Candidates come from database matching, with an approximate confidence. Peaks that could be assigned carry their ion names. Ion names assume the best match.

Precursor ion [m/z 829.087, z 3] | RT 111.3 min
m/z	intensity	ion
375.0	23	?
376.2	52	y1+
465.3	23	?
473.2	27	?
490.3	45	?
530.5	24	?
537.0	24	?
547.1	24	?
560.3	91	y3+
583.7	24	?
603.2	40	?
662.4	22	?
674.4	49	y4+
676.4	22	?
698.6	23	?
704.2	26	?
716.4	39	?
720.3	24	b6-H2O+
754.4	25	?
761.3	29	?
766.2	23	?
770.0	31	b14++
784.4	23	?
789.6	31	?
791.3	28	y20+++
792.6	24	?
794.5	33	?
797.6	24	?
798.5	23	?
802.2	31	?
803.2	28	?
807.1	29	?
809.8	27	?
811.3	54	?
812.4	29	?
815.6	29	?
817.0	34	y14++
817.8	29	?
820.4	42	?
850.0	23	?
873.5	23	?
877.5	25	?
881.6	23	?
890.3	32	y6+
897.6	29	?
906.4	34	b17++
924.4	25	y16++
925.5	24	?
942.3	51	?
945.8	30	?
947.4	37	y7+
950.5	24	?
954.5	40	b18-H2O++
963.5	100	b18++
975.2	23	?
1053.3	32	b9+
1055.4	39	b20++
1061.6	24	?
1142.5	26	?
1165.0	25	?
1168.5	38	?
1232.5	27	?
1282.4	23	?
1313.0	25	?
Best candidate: LHVC[+57.0215]EVDSLSADVLGSENPSK[+229.1629]
Conf.: 0.99
Mods: carbamidomethylation on C4 and a TMT 6/10/11-plex tag on K21; Elemental formula: C102[13C]4H174N27[15N]O38S; Source protein: Nuclear pore complex protein Nup85 (NUP85, Q9BW27); Residues: 172-192; Organism: Homo sapiens

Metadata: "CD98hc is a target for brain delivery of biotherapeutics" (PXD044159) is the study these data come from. Taxonomy: Homo sapiens. The proteins were cleaved with trypsin. Instrument and fragmentation method: Orbitrap Fusion, CID. Low-resolution MS/MS; allow 0.5 m/z on fragment masses.